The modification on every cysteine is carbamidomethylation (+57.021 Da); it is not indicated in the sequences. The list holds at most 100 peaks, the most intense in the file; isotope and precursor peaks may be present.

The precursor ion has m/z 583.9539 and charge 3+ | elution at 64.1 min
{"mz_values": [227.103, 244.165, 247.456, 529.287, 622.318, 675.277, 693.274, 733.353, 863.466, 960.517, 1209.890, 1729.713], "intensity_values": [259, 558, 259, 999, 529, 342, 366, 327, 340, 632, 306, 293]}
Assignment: QEFSSNPPLQGSYAPK
Reliability: high
Chemical formula: C78H116N20O26
Intensity explained: 79%
Protein: Staphylococcal nuclease domain-containing protein 1 (BV898_06645, A0A1W0WW52)
Species: Hypsibius exemplaris
Precursor neutral mass: 1748.840 Da
Peak annotations: 529.287 [y10^2], 960.517 [y9], 244.165 [y2], 622.318 [y6], 693.274 [b6], 675.277 [b6-H2O], 863.466 [y8], 733.353 [y7-NH3]

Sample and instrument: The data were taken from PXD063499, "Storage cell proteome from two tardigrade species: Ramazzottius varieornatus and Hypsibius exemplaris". The study's record names Ramazzottius varieornatus and Hypsibius exemplaris. Sample conditions: material: storage cells; treatment: starved 48 h. Cleavage enzyme: trypsin. Instrument: Orbitrap Exploris 480, HCD.